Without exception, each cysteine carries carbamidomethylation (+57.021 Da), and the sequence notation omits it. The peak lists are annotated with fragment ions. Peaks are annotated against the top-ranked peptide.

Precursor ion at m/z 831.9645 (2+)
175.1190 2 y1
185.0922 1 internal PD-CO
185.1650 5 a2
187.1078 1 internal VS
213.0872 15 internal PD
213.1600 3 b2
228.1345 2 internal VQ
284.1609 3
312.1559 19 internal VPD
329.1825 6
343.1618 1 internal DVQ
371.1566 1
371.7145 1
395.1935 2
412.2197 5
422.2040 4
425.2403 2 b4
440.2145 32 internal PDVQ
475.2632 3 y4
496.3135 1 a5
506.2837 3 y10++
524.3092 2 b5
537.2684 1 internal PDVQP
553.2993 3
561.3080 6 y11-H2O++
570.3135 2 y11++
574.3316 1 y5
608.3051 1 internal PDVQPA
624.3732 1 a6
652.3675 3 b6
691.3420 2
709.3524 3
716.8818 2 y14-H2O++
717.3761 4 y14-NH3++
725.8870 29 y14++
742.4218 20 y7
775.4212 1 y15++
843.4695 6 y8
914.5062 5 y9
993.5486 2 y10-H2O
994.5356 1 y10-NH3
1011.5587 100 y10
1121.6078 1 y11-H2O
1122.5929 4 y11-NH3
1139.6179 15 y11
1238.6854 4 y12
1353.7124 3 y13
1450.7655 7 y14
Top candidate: LVPDVQPATPAVSNVR
Certainty: 99%
Alternatives: none in contention
Modifications: none; Calculated monoisotopic mass: 1661.9101 Da; Error: +2.6 ppm; Share of listed intensity explained: 91%; Bond coverage: 12 of 15; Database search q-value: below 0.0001

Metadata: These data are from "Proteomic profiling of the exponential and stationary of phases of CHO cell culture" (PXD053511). organism=Cricetulus griseus. Experimental condition: strain: CHO-K1GS (non-antibody producing); material: cell pellet; medium: CD FortiCHO with 4 mM L-glutamine; treatment: cycloheximide before harvest; dose: 100 µg/ml for 5 min; time: 96 h (exponential phase). Enzyme: trypsin. Mass spectrometer: Orbitrap Eclipse. Fragmentation method: HCD.